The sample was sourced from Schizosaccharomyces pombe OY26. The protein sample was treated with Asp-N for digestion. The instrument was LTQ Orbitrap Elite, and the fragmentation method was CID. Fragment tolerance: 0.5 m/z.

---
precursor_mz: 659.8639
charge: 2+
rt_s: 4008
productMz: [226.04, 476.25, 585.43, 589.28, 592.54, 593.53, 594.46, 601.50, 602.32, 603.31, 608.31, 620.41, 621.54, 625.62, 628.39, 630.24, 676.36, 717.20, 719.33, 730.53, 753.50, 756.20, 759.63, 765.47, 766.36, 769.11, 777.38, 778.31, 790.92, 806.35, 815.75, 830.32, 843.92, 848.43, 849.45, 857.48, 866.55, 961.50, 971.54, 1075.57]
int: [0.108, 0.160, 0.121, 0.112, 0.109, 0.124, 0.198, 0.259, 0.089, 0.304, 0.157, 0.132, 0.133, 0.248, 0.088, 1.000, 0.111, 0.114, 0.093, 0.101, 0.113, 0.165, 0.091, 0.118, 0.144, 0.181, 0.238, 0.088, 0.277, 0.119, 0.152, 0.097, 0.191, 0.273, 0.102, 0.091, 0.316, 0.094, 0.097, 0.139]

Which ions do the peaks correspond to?
476.25 -> y4, 589.28 -> y5, 676.36 -> y6, 777.38 -> y7, 848.43 -> y8, 961.50 -> y9, 1075.57 -> y10, 971.54 -> b9, 594.46 -> b11++, 226.04 -> b2-H2O, 778.31 -> y7 isotope, 849.45 -> y8 isotope

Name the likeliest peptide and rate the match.
DKNLATSIKSEI (prob. 99%)